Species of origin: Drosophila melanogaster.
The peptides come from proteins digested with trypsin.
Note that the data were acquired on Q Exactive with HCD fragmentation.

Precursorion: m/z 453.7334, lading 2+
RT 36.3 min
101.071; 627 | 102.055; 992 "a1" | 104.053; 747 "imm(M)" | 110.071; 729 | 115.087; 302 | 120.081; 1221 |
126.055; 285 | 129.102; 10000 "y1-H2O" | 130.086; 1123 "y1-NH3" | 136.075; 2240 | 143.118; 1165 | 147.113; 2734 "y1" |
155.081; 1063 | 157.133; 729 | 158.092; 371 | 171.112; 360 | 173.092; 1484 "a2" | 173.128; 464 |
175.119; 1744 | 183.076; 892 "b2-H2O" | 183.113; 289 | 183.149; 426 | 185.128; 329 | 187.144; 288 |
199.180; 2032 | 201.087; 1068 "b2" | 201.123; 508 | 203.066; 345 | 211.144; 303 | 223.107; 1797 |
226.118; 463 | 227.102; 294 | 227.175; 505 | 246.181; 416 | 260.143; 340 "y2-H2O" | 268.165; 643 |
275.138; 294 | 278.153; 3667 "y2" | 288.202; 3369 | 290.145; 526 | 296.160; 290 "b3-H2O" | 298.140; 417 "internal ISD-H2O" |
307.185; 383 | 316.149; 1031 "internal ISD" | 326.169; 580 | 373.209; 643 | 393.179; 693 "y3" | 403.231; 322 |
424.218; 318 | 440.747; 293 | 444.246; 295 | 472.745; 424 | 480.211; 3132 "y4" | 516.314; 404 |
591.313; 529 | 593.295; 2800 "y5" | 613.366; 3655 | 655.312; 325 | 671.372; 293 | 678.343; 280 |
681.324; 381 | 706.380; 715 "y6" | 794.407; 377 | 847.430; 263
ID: EAIISDMK
ID confidence: almost certain
Mods: none
Precursor mass error: -0.6 ppm
Matched intensity: 49%
Backbone bonds with an ion: 6 of 7
Order not shown by the fragments: E1-A2